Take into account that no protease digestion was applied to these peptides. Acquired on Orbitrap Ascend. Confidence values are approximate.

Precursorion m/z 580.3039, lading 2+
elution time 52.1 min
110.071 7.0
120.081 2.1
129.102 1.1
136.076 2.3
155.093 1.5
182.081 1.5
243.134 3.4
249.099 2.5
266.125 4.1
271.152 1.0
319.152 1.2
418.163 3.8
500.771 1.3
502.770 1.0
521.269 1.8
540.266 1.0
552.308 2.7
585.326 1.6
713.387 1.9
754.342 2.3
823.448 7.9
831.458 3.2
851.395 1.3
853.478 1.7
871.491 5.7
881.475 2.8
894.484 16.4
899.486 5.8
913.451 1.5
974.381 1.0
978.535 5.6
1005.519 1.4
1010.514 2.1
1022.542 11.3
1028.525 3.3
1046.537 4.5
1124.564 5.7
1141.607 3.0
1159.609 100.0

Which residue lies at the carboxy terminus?
Tyrosine (Y)

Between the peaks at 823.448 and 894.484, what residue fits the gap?
The residue matching the gap of 71.036 is alanine (A), residue mass 71.037.

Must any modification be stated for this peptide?
Nope.

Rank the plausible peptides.
HQAPRQLFY
Match confidence: confident

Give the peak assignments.
110.071 (Imm-H), 120.081 (Imm-F), 136.076 (Imm-Y), 182.081 (y1), 249.099 (b2-NH3), 266.125 (b2), 319.152 (b3-H2O), 823.448 (y6), 831.458 (b7), 894.484 (y7), 978.535 (b8), 1005.519 (y8-NH3), 1022.542 (y8), 1159.609 (parent)

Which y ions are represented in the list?
y1, y6, y7 and y8.

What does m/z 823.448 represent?
Assignment for m/z 823.448: y6, i.e. the last 6 residues (PRQLFY), charge 1+.